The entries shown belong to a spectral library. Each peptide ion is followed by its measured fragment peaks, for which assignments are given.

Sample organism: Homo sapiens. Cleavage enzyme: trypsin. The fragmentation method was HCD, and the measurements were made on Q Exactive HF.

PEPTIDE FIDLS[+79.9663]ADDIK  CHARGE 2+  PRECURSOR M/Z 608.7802
[
120.082: 7026 F immonium
121.386: 711
129.103: 738 y1-H2O+
135.842: 632
135.950: 666
136.120: 701
147.114: 987 y1+
166.673: 759
174.696: 731
204.558: 685
207.351: 699
213.348: 1437
213.355: 2284
218.969: 762
233.166: 9999 a2+
247.928: 773
260.198: 1540 y2+
261.161: 1537 b2+
262.887: 978
272.173: 1492
302.707: 1133
302.717: 1016
319.812: 851
375.226: 959 y3+
376.188: 1731 b3+
389.217: 789
420.245: 629
420.272: 971
420.289: 1108
420.308: 918
590.930: 867
592.579: 651
592.652: 659
592.676: 874
630.310: 1456 y6-H3PO4+
743.395: 2146 y7-H3PO4+
818.280: 674
858.424: 7050 y8-H3PO4+
946.855: 695
956.399: 2590 y8+
]
Match probability: 99%